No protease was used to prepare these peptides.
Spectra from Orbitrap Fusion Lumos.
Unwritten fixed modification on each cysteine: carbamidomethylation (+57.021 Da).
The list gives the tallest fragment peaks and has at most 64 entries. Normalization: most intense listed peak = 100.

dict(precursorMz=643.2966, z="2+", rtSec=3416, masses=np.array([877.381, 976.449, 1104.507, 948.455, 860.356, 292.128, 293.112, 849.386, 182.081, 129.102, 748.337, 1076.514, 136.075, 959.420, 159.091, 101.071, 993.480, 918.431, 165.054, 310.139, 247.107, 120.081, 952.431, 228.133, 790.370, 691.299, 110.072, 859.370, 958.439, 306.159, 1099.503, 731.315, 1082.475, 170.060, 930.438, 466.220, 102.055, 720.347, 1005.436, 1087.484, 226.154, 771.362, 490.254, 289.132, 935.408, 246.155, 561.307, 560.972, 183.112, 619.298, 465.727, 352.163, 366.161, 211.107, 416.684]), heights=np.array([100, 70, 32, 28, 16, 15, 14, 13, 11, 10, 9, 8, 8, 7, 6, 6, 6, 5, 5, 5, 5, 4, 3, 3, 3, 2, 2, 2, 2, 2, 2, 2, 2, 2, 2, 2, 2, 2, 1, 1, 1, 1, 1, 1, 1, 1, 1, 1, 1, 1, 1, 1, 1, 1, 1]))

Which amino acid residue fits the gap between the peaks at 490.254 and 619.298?
Observed difference: 129.044. Matching residue: glutamate (E). Residue mass: 129.043.

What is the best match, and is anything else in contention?
WFREEEVQY, 99%

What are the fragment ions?
101.071 = immonium Q, 102.055 = immonium E, 120.081 = immonium F, 136.075 = immonium Y, 159.091 = immonium W, 182.081 = y1, 228.133 = internal-VQ, 292.128 = y2-H2O, 293.112 = y2-NH3, 306.159 = a2, 310.139 = y2, 366.161 = b5-NH3++, 490.254 = b3, 619.298 = b4, 720.347 = a5, 731.315 = b5-NH3, 748.337 = b5, 849.386 = a6, 859.370 = b6-H2O, 860.356 = b6-NH3, 877.381 = b6, 935.408 = y7-NH3, 948.455 = a7, 952.431 = y7, 958.439 = b7-H2O, 959.420 = b7-NH3, 976.449 = b7, 1076.514 = a8, 1082.475 = y8-NH3, 1087.484 = b8-NH3, 1099.503 = y8, 1104.507 = b8